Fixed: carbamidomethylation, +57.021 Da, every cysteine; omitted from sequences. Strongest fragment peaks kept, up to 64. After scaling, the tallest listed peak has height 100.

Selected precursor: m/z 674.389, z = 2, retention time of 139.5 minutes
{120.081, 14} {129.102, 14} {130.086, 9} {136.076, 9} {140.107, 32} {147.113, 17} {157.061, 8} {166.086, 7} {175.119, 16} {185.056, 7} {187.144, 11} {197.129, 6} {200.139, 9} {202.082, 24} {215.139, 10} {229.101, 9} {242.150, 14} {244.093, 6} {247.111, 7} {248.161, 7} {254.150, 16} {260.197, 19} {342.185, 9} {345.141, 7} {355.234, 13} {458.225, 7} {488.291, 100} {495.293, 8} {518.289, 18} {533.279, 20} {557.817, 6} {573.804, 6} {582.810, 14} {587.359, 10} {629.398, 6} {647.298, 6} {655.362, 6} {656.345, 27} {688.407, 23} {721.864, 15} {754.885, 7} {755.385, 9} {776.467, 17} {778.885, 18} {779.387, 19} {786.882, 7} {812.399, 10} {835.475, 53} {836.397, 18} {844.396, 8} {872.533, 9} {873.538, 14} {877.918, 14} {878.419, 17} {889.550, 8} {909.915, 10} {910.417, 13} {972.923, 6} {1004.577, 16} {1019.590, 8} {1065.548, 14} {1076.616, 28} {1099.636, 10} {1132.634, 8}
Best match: GTLGK[Propionyl]FTVPMLK
Estimated confidence: 0.90
PTMs: propionylation on K5
Bonds covered: 8 of 11
Protein: X-ray repair cross-complementing protein 6 (XRCC6, P12956)
Residues: 571-582
Species: Homo sapiens
Order taken from the database: G1-L3, P9-M10
Assigned peaks: 120.08 -> imm. F | 129.10 -> y1-H2O | 130.09 -> y1-NH3 | 147.11 -> y1 | 254.15 -> b3-H2O | 260.20 -> y2 | 342.19 -> int(PML) | 355.23 -> int(LGK[Propionyl]) | 488.29 -> y4 | 495.29 -> b5-H2O | 587.36 -> y5 | 688.41 -> y6 | 835.48 -> y7 | 1019.59 -> y8 | 1076.62 -> y9

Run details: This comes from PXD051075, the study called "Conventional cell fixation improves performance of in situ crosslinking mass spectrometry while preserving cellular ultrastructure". The study covers Escherichia coli and Homo sapiens. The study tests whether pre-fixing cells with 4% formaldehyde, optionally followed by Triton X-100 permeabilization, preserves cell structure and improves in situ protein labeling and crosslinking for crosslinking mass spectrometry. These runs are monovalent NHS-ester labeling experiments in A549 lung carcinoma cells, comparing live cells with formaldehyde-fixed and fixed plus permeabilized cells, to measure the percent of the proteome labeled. Experimental condition: strain: A549; material: cells; treatment: no fixation; dose: 1 mM labeling reagent; time: 30 min labeling; medium: Ham's F-12K with 10% FBS. Enzyme: trypsin. Precursors were fragmented using HCD; instrument: Orbitrap Eclipse.